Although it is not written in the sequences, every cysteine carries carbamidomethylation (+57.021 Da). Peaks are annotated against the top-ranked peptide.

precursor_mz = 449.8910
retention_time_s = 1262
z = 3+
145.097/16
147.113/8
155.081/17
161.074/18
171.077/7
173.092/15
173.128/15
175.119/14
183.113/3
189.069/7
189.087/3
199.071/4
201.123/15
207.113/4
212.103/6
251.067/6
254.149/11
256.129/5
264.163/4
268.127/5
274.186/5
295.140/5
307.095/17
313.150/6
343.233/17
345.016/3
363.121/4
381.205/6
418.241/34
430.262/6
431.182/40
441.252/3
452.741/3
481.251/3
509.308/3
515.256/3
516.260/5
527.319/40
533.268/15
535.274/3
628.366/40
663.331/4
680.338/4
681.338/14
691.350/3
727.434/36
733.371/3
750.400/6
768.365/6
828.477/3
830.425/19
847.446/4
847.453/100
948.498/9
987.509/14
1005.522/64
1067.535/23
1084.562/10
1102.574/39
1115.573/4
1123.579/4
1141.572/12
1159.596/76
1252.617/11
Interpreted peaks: y1 +R 175.119 | y7 750.400 | y8 +P 847.453 | y9 +T 948.498 | y10 +G 1005.522 | y11 +P 1102.574 | y12 +G 1159.596 | b2 +GM 189.069 | y7-NH3 733.371 | y8-NH3 830.425 | y10-H2O 987.509 | y11-H2O 1084.562 | a2 161.074 | int. GP 155.081 | int. GPG 212.103 | int. PGT 256.129 | int. GPGT 313.150
Match: GMGPGTPAGYGR[Methyl]GR, more likely than not, 80%
Neutral mass: 1346.651 Da

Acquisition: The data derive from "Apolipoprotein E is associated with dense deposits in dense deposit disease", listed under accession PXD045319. Sample origin: Homo sapiens. Sample conditions: material: laser-microdissected glomeruli (FFPE kidney biopsy); clinical group: C3 glomerulonephritis. Digestion enzyme: trypsin.